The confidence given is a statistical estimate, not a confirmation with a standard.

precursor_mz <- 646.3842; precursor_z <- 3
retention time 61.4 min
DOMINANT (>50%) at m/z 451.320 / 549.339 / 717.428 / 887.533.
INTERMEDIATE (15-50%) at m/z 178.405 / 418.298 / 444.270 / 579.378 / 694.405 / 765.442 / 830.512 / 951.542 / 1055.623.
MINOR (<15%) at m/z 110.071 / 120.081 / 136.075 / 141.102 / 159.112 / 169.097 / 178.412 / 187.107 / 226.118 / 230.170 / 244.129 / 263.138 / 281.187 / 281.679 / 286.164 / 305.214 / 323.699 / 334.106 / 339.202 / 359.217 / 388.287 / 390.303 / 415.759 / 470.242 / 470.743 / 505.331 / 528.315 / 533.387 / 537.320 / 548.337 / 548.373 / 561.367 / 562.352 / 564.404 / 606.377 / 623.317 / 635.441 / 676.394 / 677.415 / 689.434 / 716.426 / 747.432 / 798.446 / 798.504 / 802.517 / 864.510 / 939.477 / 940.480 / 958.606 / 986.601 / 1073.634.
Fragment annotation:
451.320  y1 +K(+304.21)
579.378  y2 +Q
694.405  y3 +D
765.442  y4 +A
864.510  y5 +V
951.542  y6 +S
418.298  b1 +(+304.21)-L
549.339  b2 +M
717.428  b4 +PA
830.512  b5 +L
887.533  b6 +G
986.601  b7 +V
1073.634  b8 +S
561.367  y2-H2O
562.352  y2-NH3
281.679  y2-NH3++
676.394  y3-H2O
747.432  y4-H2O
1055.623  b8-H2O
390.303  a1
689.434  a4
802.517  a5
958.606  a7
141.102  internal PA-CO
159.112  internal VS-CO
169.097  internal PA
187.107  internal VS
226.118  internal GVS-H2O
244.129  internal GVS
339.202  internal PALG
305.214  tag ion
Sequence: (+304.21)-LMPALGVSVADQK(+304.21) (high)
Monoisotopic mass: 1936.1313 Da
Precursor error: -0.3 ppm
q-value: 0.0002
Source protein: Nuclear factor related to kappa-B-binding protein (NFRKB, Q6P4R8)
Protein positions: 1060-1072

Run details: Taxonomy: Homo sapiens. The digestion used trypsin. Precursors were fragmented using HCD; instrument: Orbitrap Fusion Lumos.